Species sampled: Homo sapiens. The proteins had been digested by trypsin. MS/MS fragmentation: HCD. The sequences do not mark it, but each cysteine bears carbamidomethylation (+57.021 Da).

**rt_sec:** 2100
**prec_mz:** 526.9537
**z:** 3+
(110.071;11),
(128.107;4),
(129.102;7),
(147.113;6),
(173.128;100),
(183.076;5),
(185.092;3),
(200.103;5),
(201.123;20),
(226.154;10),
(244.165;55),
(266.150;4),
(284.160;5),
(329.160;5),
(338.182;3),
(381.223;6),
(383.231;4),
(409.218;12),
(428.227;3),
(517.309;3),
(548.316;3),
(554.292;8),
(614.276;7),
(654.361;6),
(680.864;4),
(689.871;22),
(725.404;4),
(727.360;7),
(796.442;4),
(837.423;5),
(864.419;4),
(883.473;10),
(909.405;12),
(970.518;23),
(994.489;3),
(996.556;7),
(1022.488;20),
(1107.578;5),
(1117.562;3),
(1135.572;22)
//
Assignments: 517.31 y5 | 654.36 y6 | 725.40 y7 | 796.44 y8 | 883.47 y9 | 996.56 y10 | 548.32 y11 2+ | 200.10 b2 | 183.08 b2-NH3 | 110.07 immonium H
Matches:
1) AQPSVVLSAAHTVAAR picked at isotope +1	85%
2) SLATVHPDSSNLIPK	5%
3) AQ[Deamidated]PSVVLSAAHTVAAR	5%
Calculated monoisotopic mass: 1576.8685 Da | Share of listed intensity explained: 13% | Protein's organism: Homo sapiens | Order not shown by the fragments: A1-Q2, P3-V5, T12-R16